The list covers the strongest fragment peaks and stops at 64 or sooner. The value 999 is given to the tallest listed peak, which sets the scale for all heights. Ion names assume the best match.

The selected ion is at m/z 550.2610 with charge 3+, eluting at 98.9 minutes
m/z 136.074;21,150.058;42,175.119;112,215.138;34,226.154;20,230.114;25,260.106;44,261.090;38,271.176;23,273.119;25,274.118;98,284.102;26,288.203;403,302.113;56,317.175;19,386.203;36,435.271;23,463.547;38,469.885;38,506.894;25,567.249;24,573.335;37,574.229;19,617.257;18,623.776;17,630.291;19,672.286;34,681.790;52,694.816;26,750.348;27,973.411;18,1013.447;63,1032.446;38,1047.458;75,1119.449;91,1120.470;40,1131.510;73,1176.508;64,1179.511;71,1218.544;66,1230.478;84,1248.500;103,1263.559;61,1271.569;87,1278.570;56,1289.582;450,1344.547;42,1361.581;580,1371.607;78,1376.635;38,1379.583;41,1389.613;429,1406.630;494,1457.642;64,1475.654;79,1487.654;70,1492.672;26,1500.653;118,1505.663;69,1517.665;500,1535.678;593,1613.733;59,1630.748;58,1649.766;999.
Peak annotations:
- y1, 175.12
- y2, 288.20
- y8, 1032.45
- y9, 1179.51
- y10, 1278.57
- y11, 1406.63
- y12, 1535.68
- b11, 1361.58
- y2-NH3, 271.18
- y11-NH3, 1389.61
- y11-H2O 2+, 694.82
- y12-H2O, 1517.67
- b11-NH3, 1344.55
- b12-NH3, 1457.64
- a2, 215.14
- imm(Y), 136.07
Proposed sequence: IEQVFPFPYSDLR with a calcium ion in place of two protons (+37.947 Da); the site is not settled (strong, 90%)
Observed mass: 1647.761 Da

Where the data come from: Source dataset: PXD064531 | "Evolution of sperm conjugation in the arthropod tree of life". Sample conditions: organism: Cuerna striata; material: spermatostyles (pooled from several males); extract: SDS-PAGE gel slice, in-gel tryptic digest; fraction: gel slice 2. Cleaved with trypsin. Mass spectrometer: Orbitrap Fusion Lumos.